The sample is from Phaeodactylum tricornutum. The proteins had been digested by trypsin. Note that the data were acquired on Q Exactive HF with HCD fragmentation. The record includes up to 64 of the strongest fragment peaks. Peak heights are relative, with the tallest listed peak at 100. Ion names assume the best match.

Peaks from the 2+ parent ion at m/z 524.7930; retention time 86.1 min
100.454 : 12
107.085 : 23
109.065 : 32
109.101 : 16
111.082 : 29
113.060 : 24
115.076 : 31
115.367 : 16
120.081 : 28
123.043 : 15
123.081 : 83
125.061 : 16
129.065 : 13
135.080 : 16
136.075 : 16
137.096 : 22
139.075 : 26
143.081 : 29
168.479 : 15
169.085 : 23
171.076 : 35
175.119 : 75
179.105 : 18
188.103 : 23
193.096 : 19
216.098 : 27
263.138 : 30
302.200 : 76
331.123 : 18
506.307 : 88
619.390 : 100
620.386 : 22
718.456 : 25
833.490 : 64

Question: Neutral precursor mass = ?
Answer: Take the m/z, subtract 1.00728, multiply what remains by 2, and you get 1047.571 Da.

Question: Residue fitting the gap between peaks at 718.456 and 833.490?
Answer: Gap 115.034: aspartate (D), residue mass 115.027.

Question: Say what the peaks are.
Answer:
175.119,y1 +R
506.307,y4 +ALF
619.390,y5 +L
718.456,y6 +V
833.490,y7 +D
216.098,b2 +NT
331.123,b3 +D
188.103,a2
120.081,Imm-F

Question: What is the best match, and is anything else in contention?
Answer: NTDVLALFR (almost certain, 99%)

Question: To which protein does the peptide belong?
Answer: Ribulose bisphosphate carboxylase large chain (rbcL, Q9TK52), residues 37 to 45.

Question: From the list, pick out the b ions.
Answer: b2 and b3.

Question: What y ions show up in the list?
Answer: y1, y4, y5, y6 and y7.